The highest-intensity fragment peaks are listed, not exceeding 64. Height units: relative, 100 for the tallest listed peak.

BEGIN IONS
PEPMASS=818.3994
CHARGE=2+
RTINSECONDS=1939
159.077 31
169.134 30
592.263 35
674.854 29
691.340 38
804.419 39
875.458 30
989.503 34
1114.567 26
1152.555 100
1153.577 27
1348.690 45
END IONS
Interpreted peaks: 592.263 y(4), 691.340 y(5) +V, 804.419 y(6) +I, 875.458 y(7) +A, 989.503 y(8) +N, 1152.555 y(9) +Y, 1348.690 y(11) +PV, 674.854 y(11)++, 159.077 b(2) +TG
First choice: TGEPVYNAIVWQCR (confidence 99%)
Elemental formula: C73H110N20O21S
Explained intensity: 82%
Protein's organism: Eubacterium maltosivorans
Order taken from the database: T1-G2, P4-V5, W11-R14

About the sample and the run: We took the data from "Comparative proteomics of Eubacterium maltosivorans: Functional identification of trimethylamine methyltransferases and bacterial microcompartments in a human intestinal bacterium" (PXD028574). This one is from Eubacterium maltosivorans. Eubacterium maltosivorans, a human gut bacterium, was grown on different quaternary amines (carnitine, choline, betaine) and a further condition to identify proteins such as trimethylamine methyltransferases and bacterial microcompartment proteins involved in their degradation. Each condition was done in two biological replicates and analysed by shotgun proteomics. Recorded for this sample: material: cells; medium: basal medium with 2.5 g/L peptone and 2.5 g/L yeast extract; treatment: choline; dose: 20 mM; time: late exponential phase. Cleaved with trypsin. Instrument used: Orbitrap Exploris 480. Fragmentation used: HCD.